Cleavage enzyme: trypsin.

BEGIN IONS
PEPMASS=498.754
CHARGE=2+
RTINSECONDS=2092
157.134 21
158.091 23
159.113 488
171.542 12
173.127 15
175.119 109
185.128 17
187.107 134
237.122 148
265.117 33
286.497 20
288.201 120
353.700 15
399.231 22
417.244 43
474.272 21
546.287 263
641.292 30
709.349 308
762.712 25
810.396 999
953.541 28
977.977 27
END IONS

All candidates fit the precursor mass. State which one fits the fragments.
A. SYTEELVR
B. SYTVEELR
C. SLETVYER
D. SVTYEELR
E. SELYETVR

SVTYEELR, labeled D. Matching the b and y ions to the spectrum gives 1 for A, 4 for B, 1 for C, 7 for D and 1 for E.

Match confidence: confident, 99%
Marked peaks: 158.091 y1-17 | 159.113 a2 | 175.119 y1 | 187.107 b2 | 237.122 int(TY-28) | 265.117 int(TY) | 288.201 y2 | 399.231 y3-18 | 417.244 y3 | 546.287 y4 | 709.349 y5 | 810.396 y6